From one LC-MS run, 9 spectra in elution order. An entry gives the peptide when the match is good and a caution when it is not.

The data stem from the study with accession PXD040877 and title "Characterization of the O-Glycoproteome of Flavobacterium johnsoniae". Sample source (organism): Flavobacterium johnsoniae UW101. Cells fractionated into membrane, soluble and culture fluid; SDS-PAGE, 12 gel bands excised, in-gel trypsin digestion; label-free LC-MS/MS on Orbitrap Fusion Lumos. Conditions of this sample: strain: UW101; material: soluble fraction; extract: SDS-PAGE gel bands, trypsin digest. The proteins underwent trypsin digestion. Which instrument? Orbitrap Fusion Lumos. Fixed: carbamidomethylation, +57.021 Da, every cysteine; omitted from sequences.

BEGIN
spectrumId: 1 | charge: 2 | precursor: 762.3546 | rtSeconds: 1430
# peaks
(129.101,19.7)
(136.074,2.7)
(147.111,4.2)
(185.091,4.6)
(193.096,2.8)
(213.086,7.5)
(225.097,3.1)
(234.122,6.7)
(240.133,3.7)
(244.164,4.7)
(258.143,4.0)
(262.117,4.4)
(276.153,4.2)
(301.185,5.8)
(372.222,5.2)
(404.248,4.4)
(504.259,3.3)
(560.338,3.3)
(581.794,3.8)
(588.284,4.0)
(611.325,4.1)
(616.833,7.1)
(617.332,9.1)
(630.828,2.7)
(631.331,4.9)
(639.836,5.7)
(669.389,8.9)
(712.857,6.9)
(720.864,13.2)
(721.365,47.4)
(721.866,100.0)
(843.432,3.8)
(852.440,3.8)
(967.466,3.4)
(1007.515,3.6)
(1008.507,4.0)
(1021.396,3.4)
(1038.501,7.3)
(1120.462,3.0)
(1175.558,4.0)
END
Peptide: NFSHADYEGVKEK 0.99
Backbone bonds with an ion: 10 of 12
Matched peaks: 129.101 = y1-H2O, 1038.501 = y9, 234.122 = a2, 262.117 = b2, 404.248 = y3, 147.111 = y1, 276.153 = y2, 258.143 = y2-H2O, 1175.558 = y10, 588.284 = y10++, 852.440 = y7, 967.466 = y8, 1021.396 = b9, 560.338 = y5, 1120.462 = b10, 136.074 = immonium Y

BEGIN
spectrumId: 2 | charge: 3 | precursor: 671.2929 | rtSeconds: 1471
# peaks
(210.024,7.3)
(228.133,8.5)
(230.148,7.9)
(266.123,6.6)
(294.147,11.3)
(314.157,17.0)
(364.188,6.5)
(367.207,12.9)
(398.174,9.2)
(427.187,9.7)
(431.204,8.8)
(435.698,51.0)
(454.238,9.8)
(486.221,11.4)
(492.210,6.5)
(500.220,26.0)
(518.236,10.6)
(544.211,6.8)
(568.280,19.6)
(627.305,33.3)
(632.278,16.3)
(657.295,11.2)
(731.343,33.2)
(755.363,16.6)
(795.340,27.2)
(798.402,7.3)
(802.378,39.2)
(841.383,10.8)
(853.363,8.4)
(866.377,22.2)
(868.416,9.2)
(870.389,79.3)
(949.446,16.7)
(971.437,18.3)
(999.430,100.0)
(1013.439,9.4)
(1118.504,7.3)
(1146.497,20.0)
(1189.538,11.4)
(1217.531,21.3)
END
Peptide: [Delta:H(2)C(2)]-ISREDQDEFAYNSHM[Oxidation]K 0.75; or something else 0.25
Matched peaks: 999.430 = b8, 870.389 = b7, 435.698 = b7++, 802.378 = y7-CH4SO, 627.305 = b5, 731.343 = y6-CH4SO, 795.340 = y6, 500.220 = b8++, 866.377 = y7, 1217.531 = b10, 1146.497 = b9, 568.280 = y5-CH4SO, 971.437 = a8, 314.157 = b5++, 949.446 = y8-CH4SO, 755.363 = b6, 632.278 = y5, 367.207 = y3-CH4SO, 1189.538 = a10, 294.147 = y2, 518.236 = y4, 454.238 = y4-CH4SO, 427.187 = b7-NH3++, 1013.439 = y8, 398.174 = y6++, 431.204 = y3, 853.363 = b7-NH3, 230.148 = y2-CH4SO, 1118.504 = a9

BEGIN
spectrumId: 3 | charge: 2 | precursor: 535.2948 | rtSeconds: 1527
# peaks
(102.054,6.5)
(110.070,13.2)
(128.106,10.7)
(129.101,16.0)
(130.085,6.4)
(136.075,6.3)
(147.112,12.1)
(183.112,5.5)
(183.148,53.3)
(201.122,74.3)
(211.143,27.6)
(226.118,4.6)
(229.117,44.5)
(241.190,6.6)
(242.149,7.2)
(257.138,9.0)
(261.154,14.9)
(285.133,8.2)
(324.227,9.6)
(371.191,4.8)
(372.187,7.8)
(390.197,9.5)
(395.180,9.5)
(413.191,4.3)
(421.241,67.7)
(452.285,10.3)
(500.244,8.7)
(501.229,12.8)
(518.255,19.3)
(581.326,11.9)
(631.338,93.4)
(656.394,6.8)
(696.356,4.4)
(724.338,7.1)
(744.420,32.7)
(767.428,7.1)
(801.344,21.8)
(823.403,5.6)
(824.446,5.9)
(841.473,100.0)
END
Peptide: VEPILQENK 0.99
Backbone bonds with an ion: 7 of 8
Matched peaks: 841.473 = y7, 631.338 = y5, 201.122 = a2, 421.241 = y7++, 183.148 = int. PI-CO, 229.117 = b2, 744.420 = y6, 211.143 = int. PI, 518.255 = y4, 129.101 = y1-H2O, 261.154 = y2, 501.229 = y4-NH3, 147.112 = y1, 581.326 = int. PILQE, 452.285 = int. PILQ, 324.227 = int. PIL, 390.197 = y3, 500.244 = y4-H2O, 372.187 = y3-H2O, 242.149 = int. LQ, 102.054 = immonium E, 130.085 = y1-NH3, 824.446 = y7-NH3, 371.191 = int. LQE

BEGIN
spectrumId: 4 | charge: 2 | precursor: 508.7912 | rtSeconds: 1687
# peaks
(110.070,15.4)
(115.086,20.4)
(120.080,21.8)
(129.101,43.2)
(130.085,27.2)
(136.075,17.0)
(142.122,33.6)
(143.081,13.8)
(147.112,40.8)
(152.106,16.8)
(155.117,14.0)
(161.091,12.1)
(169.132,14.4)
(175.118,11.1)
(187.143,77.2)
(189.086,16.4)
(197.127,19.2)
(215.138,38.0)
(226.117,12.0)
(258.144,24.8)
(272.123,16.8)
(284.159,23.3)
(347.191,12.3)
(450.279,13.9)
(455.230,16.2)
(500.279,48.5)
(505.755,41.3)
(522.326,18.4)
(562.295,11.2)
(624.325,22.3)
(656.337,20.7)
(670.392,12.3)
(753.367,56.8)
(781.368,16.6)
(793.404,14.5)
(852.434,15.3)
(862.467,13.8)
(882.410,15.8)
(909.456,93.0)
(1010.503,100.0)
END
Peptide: [Delta:H(2)C(2)]-KSLIAMAEK 0.30; or something else 0.70
Matched peaks: 500.279 = precursor-NH3++, 129.101 = y1-H2O, 147.112 = y1, 130.085 = y1-NH3, 258.144 = y2-H2O, 522.326 = b5-NH3, 155.117 = b1, 862.467 = y8, 347.191 = y3, 670.392 = b6

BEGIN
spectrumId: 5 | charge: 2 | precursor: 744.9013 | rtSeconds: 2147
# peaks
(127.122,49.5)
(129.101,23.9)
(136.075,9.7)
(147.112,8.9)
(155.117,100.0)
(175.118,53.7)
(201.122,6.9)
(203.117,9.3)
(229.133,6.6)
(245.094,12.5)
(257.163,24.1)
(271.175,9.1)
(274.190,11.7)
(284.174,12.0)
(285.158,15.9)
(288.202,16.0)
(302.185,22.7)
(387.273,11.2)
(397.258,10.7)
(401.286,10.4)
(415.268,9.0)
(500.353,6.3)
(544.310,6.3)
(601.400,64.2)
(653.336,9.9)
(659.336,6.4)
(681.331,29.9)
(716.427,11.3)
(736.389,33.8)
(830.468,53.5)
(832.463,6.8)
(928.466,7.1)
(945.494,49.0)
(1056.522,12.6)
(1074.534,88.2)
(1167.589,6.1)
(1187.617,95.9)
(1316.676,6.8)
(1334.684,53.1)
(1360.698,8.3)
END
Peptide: [Delta:H(2)C(2)]-KFIEDNDTVIIR 0.90
Backbone bonds with an ion: 11 of 11
Matched peaks: 155.117 = b1, 1187.617 = y10, 1074.534 = y9, 601.400 = y5, 175.118 = y1, 830.468 = y7, 1334.684 = y11, 127.122 = a1, 945.494 = y8, 736.389 = precursor-NH3++, 302.185 = b2, 288.202 = y2, 285.158 = b2-NH3, 1056.522 = y9-H2O, 284.174 = b2-H2O, 274.190 = a2, 716.427 = y6, 387.273 = a3, 397.258 = b3-H2O, 401.286 = y3, 271.175 = y2-NH3, 415.268 = b3, 928.466 = y8-NH3, 201.122 = int. TV, 1316.676 = y11-H2O, 659.336 = b5, 544.310 = b4, 500.353 = y4

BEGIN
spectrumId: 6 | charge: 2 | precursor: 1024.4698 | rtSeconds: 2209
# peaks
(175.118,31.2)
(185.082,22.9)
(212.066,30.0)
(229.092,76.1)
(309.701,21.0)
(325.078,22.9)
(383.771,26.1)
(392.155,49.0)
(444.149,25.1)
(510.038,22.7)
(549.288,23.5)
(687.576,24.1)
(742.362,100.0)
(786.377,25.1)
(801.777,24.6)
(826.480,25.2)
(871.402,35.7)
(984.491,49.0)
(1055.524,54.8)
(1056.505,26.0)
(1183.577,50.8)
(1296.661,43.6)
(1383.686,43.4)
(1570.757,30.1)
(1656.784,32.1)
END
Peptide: NNYSADSIQALEGME[Methyl]HVR 0.80; or something else 0.20
Matched peaks: 742.362 = y6, 229.092 = b2, 1055.524 = y9, 1183.577 = y10, 984.491 = y8, 392.155 = b3, 1296.661 = y11, 1383.686 = y12, 871.402 = y7, 1656.784 = y15, 175.118 = y1, 212.066 = b2-NH3

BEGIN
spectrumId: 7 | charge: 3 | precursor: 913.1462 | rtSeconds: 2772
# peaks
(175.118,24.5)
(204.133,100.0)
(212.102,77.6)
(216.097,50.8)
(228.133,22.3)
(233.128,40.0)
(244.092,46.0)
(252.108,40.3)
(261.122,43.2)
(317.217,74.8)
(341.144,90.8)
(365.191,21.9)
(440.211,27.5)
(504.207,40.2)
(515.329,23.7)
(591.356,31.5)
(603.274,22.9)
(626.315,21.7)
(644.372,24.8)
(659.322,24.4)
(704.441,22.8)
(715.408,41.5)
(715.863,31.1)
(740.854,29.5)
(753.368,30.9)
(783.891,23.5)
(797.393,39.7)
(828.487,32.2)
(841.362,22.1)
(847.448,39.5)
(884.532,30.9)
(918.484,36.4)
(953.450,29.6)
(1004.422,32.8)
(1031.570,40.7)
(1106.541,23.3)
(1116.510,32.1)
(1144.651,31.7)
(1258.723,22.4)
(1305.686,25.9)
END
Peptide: YPNEVQE[Methyl]ELLHNLLLASENTVIGK 0.20; or YPNEVQEE[Methyl]LLHNLLLASENTVIGK 0.20; or something else 0.60
Matched peaks, assuming the first: 204.133 = y2, 341.144 = int. PNE, 317.217 = y3, 261.122 = b2, 1031.570 = y10, 504.207 = b4, 233.128 = a2, 797.393 = b13++, 847.448 = y8, 918.484 = y9, 1116.510 = b9, 1144.651 = y11, 740.854 = b12++, 440.211 = int. PNEV, 603.274 = b5, 365.191 = int. LHN

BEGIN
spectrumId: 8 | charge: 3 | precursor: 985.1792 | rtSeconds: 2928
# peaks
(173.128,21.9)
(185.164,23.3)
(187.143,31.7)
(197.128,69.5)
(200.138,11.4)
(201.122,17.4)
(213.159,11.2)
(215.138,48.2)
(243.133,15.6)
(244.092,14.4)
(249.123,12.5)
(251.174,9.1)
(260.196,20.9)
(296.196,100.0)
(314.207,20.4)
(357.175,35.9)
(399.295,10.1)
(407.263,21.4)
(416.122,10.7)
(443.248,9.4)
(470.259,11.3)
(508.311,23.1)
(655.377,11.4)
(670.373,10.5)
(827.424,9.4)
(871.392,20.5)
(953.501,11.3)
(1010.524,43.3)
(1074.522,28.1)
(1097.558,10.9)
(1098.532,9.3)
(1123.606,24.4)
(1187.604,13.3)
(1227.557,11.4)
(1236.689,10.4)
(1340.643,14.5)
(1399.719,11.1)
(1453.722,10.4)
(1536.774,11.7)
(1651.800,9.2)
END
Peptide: ITVIENILDKVDHM[Dioxidation]IIGGGM[Oxidation]TFTFIK 0.35; or something else 0.65
Matched peaks: 296.196 = b3-H2O, 197.128 = b2-H2O, 215.138 = b2, 1010.524 = y10-CH4SO, 357.175 = int. IEN, 187.143 = a2, 1074.522 = y10, 1123.606 = y11-CH4SO, 185.164 = int. VI-CO, 508.311 = y4, 173.128 = int. TV-CO, 407.263 = y3, 260.196 = y2, 314.207 = b3, 201.122 = int. TV, 243.133 = int. IE, 244.092 = int. EN, 1187.604 = y11, 249.123 = int. TF, 1536.774 = y14-CH4SO, 655.377 = y5, 953.501 = y9-CH4SO, 470.259 = int. IENI, 213.159 = int. VI, 1399.719 = y13-CH4SO, 416.122 = int. DHM[Dioxidation], 670.373 = b6, 1236.689 = y12-CH4SO, 827.424 = b14++, 443.248 = int. TVIE, 1651.800 = y15-CH4SO

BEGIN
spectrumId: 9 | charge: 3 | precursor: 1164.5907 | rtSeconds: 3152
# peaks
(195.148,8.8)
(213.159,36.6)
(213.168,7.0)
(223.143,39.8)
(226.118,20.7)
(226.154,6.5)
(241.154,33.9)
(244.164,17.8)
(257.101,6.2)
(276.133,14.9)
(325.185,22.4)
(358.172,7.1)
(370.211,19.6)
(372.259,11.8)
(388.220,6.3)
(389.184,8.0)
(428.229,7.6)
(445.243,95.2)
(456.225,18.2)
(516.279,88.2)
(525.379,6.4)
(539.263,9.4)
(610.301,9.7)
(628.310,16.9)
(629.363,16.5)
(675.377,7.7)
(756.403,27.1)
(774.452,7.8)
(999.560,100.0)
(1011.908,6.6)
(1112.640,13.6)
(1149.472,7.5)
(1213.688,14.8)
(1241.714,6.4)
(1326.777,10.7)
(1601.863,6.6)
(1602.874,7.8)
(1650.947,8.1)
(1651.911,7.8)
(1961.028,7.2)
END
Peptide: [Delta:H(2)C(2)]-LTFGALFDGQEGSDEAILQM[Oxidation]LTIPQVMTAKPK 0.40; or something else 0.60
Matched peaks: 999.560 = y9, 445.243 = b4, 516.279 = b5, 223.143 = b2-H2O, 213.159 = a2, 241.154 = b2, 325.185 = int. PQV, 226.118 = int. PQ, 370.211 = b3-H2O, 456.225 = int. PQVM, 244.164 = y2, 628.310 = int. PQVMTA, 629.363 = b6, 276.133 = int. FGA, 1213.688 = y11, 1112.640 = y10, 372.259 = y3, 1326.777 = y12, 1650.947 = y15-CH4SO, 389.184 = int. LQM[Oxidation], 1602.874 = y14 iso1, 774.452 = y7, 675.377 = y6, 1601.863 = y14, 226.154 = y2-H2O, 388.220 = b3